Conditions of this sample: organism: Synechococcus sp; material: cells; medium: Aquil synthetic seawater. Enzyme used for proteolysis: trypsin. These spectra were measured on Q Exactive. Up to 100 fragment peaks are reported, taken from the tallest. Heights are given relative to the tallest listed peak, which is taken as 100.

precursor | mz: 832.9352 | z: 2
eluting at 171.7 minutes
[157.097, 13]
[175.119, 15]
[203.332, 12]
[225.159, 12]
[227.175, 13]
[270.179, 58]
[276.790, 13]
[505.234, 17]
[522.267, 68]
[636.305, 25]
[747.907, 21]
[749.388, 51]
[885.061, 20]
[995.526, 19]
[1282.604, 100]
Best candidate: VGLLGDDFVLNPSYR [confident, 99%]
Molecular formula: C76H117N19O23
Precursor error: -0.7 ppm
Cleavages seen: 8 of 14
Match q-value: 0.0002
Precursor neutral mass: 1663.856 Da
Order not shown by the fragments: V1-G2, G5-D7, F8-V9, P12-Y14
Labelled peaks: {"y1": 175.119, "y4": 522.267, "y5": 636.305, "y6": 749.388, "y8": 995.526, "y11": 1282.604, "b2": 157.097, "b3": 270.179, "y4-NH3": 505.234, "internal LL": 227.175}